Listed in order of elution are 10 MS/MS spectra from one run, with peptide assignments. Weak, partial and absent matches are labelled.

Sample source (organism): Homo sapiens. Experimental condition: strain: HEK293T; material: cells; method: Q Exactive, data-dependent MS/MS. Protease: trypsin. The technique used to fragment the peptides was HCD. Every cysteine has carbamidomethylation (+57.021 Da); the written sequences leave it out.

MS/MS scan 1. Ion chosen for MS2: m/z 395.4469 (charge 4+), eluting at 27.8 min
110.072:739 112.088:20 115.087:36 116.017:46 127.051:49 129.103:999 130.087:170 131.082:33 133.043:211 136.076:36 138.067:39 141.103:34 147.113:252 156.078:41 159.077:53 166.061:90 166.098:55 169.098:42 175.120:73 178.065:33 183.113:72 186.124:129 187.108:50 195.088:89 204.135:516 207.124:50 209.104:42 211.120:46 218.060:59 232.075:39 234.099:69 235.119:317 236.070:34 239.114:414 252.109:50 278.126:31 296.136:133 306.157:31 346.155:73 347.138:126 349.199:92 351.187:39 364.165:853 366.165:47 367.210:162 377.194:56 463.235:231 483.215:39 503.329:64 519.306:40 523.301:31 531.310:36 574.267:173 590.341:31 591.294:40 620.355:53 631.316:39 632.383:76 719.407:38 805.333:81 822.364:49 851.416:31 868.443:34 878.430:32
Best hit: HTGVKPHACQVCGK, probability 99%
Fragment annotation: 110.072 = imm(H) | 129.103 = y1-H2O | 130.087 = y1-NH3 | 131.082 = int(TG-CO) | 133.043 = imm(C(cam)) | 147.113 = y1 | 159.077 = int(TG) | 186.124 = y2-H2O | 187.108 = y2-NH3 | 204.135 = y2 | 207.124 = int(PH-CO) | 209.104 = int(HA) | 211.120 = a2 | 218.060 = int(CG) | 232.075 = int(AC) | 235.119 = int(PH) | 239.114 = b2 | 278.126 = b3-H2O | 296.136 = b3 | 306.157 = int(PHA) | 346.155 = y3-H2O | 347.138 = y3-NH3 | 364.165 = y3 | 377.194 = b4-H2O | 463.235 = y4 | 523.301 = b5 | 574.267 = y5-NH3 | 591.294 = y5 | 620.355 = b6 | 805.333 = y7-NH3 | 822.364 = y7

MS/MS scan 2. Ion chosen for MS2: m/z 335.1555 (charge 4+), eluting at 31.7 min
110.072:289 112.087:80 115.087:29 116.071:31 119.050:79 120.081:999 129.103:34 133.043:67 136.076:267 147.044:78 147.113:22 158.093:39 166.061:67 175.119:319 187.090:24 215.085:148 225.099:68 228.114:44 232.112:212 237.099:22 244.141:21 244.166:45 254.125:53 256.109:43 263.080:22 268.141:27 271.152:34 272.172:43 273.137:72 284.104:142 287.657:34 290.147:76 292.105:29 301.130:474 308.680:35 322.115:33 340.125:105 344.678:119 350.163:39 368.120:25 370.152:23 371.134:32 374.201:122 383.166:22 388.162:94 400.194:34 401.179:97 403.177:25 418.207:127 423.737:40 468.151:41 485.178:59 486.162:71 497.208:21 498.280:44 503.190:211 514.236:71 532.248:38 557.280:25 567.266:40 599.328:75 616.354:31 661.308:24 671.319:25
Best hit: YHSDFNRQDR, probability 99%
Fragment annotation: 110.072 = imm(H) | 112.087 = imm(R-NH3) | 120.081 = imm(F) | 136.076 = imm(Y) | 158.093 = y1-NH3 | 175.119 = y1 | 225.099 = int(HS) | 271.152 = int(NR) | 273.137 = a2 | 287.657 = y4++ | 290.147 = y2 | 301.130 = b2 | 322.115 = int(HSD-H2O) | 340.125 = int(HSD) | 344.678 = y5++ | 350.163 = b8+++ | 370.152 = b3-H2O | 388.162 = b3 | 400.194 = y3-H2O | 401.179 = y3-NH3 | 418.207 = y3 | 485.178 = b4-H2O | 503.190 = b4 | 514.236 = int(NRQD) | 557.280 = y4-NH3 | 671.319 = y5-NH3

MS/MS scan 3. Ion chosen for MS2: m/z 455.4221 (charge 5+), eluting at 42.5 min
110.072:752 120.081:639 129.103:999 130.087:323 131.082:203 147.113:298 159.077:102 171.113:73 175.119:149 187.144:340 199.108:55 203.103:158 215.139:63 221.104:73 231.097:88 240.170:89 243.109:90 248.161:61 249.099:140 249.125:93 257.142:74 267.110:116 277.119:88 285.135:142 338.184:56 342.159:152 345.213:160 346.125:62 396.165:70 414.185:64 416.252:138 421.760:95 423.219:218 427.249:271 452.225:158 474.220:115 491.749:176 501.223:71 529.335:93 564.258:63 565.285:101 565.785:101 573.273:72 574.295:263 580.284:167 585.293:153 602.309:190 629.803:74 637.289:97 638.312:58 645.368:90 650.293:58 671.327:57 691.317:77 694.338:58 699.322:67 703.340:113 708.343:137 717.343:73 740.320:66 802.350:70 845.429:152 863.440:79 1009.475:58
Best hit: KKTEDEHFEFHSRPCPTK, probability 99%
Fragment annotation: 110.072 = imm(H) | 120.081 = imm(F) | 129.103 = b2++ | 130.087 = y1-NH3 | 147.113 = y1 | 171.113 = b3-NH3++ | 199.108 = int(PT) | 203.103 = int(TE-CO) | 231.097 = int(TE) | 240.170 = b2-NH3 | 248.161 = y2 | 249.099 = int(EH-H2O) | 249.125 = int(FE-CO) | 257.142 = int(HF-CO) | 267.110 = int(EH) | 277.119 = int(FE) | 285.135 = int(HF) | 345.213 = y3 | 346.125 = int(TED) | 423.219 = y7++ | 474.220 = int(KTED) | 491.749 = y8++ | 501.223 = int(SRPC) | 564.258 = b9-NH3++ | 565.285 = y9++ | 565.785 = y9++ iso1 | 585.293 = b5-NH3 | 629.803 = y10++ | 694.338 = y11-H2O++ | 703.340 = y11++ | 845.429 = y7

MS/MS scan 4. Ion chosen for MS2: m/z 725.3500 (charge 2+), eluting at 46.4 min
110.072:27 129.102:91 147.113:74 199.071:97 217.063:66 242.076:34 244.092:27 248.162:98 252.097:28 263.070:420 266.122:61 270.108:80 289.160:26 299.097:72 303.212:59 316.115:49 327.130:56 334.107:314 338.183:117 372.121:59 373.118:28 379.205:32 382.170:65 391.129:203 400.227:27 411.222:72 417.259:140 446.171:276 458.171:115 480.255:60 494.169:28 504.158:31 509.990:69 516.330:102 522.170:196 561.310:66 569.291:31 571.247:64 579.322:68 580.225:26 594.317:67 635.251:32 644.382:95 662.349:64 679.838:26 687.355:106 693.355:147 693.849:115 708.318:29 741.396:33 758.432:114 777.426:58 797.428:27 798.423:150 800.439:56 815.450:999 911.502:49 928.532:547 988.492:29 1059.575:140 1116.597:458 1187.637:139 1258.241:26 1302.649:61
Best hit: M[Oxidation]DAGMIGNQVNRK, probability 99%
Fragment annotation: 129.102 = y1-H2O | 147.113 = y1 | 199.071 = b2-CH4SO | 244.092 = int(DAG) | 263.070 = b2 | 270.108 = b3-CH4SO | 303.212 = y2 | 327.130 = b4-CH4SO | 334.107 = b3 | 373.118 = b4-H2O | 391.129 = b4 | 400.227 = y3-NH3 | 417.259 = y3 | 458.171 = b5-CH4SO | 504.158 = b5-H2O | 516.330 = y4 | 522.170 = b5 | 594.317 = y11++ | 635.251 = b6 | 644.382 = y5 | 693.355 = precursor-CH4SO++ | 741.396 = y6-NH3 | 758.432 = y6 | 798.423 = y7-NH3 | 815.450 = y7 | 911.502 = y8-NH3 | 928.532 = y8 | 1059.575 = y9 | 1116.597 = y10 | 1187.637 = y11 | 1302.649 = y12

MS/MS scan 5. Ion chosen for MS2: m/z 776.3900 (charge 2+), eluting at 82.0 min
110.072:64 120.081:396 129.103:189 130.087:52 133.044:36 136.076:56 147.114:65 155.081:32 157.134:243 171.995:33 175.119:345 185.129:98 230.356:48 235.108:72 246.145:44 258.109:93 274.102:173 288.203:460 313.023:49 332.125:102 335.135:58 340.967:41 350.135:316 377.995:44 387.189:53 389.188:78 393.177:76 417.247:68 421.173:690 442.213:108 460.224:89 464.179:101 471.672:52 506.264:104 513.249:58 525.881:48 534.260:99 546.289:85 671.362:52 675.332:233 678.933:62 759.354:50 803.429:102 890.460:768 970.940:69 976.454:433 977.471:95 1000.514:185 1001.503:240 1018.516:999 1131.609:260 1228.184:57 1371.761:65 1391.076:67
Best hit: FSDAIQSKEEEIR, probability 99%
Fragment annotation: 120.081 = imm(F) | 157.134 = int(AI-CO) | 175.119 = y1 | 185.129 = int(AI) | 235.108 = b2 | 274.102 = int(SDA) | 288.203 = y2 | 332.125 = b3-H2O | 350.135 = b3 | 387.189 = int(KEE) | 393.177 = a4 | 417.247 = y3 | 421.173 = b4 | 506.264 = a5 | 534.260 = b5 | 546.289 = y4 | 675.332 = y5 | 803.429 = y6 | 890.460 = y7 | 1000.514 = y8-H2O | 1018.516 = y8 | 1131.609 = y9

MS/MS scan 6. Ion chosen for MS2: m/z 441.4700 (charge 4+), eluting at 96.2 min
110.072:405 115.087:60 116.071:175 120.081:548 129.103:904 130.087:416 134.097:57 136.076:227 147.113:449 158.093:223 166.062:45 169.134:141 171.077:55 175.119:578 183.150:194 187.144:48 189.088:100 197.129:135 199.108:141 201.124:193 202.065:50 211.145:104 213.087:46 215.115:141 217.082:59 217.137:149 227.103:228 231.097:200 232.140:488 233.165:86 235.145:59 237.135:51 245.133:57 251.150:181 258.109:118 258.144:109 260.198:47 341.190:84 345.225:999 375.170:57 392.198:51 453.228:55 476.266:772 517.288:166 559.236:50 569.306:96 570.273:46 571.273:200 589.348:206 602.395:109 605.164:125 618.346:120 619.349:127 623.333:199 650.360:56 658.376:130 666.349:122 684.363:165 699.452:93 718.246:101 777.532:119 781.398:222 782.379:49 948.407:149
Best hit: KMDTNKDDPELMLGR, probability 99%
Fragment annotation: 158.093 = y1-NH3 | 175.119 = y1 | 215.115 = y2-NH3 | 232.140 = y2 | 345.225 = y3 | 375.170 = b3 | 476.266 = y4 | 589.348 = y5 | 948.407 = b8

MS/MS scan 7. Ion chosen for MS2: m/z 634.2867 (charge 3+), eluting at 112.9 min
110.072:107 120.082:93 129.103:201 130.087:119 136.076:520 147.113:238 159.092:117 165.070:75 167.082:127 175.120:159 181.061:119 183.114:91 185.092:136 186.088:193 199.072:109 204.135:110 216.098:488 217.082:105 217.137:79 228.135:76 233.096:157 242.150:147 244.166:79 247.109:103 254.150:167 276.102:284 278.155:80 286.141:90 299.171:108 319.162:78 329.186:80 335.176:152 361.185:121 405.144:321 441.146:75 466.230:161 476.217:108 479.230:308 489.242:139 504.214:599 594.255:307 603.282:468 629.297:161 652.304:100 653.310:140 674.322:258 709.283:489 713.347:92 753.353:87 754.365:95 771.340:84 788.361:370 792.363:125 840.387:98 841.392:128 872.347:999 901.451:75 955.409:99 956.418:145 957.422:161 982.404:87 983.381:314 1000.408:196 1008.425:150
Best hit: M[Oxidation]QEVVANLQYDDGSGMK, probability 99%
Fragment annotation: 129.103 = y1-H2O | 130.087 = y1-NH3 | 136.076 = imm(Y) | 147.113 = y1 | 186.088 = int(AN) | 228.135 = int(NL) | 242.150 = int(LQ) | 276.102 = b2 | 278.155 = y2 | 299.171 = int(ANL) | 335.176 = y3 | 405.144 = b3 | 476.217 = a4 | 479.230 = y5 | 504.214 = b4 | 594.255 = y6 | 603.282 = b5 | 674.322 = b6 | 709.283 = y7 | 771.340 = b7-NH3 | 788.361 = b7 | 872.347 = y8 | 901.451 = b8 | 982.404 = y9-H2O | 983.381 = y9-NH3 | 1000.408 = y9
Probable co-eluting peptide: SQIDVALSQDSTYQGER [z=3] - 175.120 = y1 | 216.098 = b2 | 361.185 = y3 | 489.242 = y4 | 652.304 = y5 | 753.353 = y6 | 840.387 = y7 | 955.409 = y8

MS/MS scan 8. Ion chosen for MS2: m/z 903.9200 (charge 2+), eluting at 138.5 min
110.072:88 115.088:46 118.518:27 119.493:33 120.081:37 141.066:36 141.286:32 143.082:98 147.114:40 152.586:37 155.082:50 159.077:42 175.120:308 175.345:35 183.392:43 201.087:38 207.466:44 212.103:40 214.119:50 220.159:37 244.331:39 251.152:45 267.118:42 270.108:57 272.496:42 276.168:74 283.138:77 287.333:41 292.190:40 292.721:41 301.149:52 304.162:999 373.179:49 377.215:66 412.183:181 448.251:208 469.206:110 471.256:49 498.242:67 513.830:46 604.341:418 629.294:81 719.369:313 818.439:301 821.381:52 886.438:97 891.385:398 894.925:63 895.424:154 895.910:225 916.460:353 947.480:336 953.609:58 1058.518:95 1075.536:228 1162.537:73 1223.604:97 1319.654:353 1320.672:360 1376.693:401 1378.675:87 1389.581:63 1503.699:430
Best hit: AAGTEGPFQEVDGVATTR via the M+1 peak, probability 90%
Fragment annotation: 115.088 = a2 | 120.081 = imm(F) | 141.066 = int(GT-H2O) | 143.082 = b2 | 155.082 = int(GP) | 159.077 = int(GT) | 175.120 = y1 | 276.168 = y2 | 283.138 = b4-H2O | 301.149 = b4 | 377.215 = y3 | 412.183 = b5-H2O | 448.251 = y4 | 469.206 = b6-H2O | 604.341 = y6 | 719.369 = y7 | 818.439 = y8 | 894.925 = precursor-NH3++ | 895.424 = precursor-NH3++ iso1 | 947.480 = y9 | 1058.518 = y10-NH3 | 1075.536 = y10 | 1319.654 = y12 | 1376.693 = y13

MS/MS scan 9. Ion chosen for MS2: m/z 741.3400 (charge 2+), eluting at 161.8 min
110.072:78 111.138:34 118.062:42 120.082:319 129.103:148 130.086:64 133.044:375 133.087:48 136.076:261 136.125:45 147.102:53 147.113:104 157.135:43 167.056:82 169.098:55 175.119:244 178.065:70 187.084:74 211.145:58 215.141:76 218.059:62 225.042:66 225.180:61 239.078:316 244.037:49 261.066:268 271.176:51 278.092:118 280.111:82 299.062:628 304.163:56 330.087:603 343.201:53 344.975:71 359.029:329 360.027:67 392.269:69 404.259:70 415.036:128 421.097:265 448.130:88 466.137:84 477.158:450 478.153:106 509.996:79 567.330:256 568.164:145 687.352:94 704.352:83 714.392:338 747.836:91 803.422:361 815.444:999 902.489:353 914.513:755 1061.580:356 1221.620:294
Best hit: [Carbamyl]-GCCFVTFYTRK, probability 99%
Fragment annotation: 120.082 = imm(F) | 129.103 = y1-H2O | 130.086 = y1-NH3 | 133.044 = imm(C(cam)) | 136.076 = imm(Y) | 147.113 = y1 | 261.066 = b2 | 404.259 = y3 | 421.097 = b3 | 567.330 = y4 | 568.164 = b4 | 714.392 = y5 | 815.444 = y6 | 914.513 = y7 | 1061.580 = y8 | 1221.620 = y9

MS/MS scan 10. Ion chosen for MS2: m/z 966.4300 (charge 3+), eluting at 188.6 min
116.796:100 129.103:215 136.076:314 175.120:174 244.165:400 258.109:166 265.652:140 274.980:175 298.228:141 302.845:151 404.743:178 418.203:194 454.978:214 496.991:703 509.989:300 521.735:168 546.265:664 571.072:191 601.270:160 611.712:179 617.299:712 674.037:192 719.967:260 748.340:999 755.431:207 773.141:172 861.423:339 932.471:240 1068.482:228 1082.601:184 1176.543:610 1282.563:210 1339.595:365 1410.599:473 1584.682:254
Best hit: QEPLGSDSEGVNCLAYDEAIMAQQDR via the M+1 peak, probability 80%; QEPLGSDSEGVN[Deamidated]CLAYDEAIMAQQDR, probability 5%
Deamidation and a 13C precursor both add about 1 Da.
Fragment annotation for the first candidate: 136.076 = imm(Y) | 175.120 = y1 | 258.109 = b2 | 418.203 = y3 | 546.265 = y4 | 617.299 = y5 | 748.340 = y6 | 861.423 = y7 | 932.471 = y8 | 1176.543 = y10 | 1339.595 = y11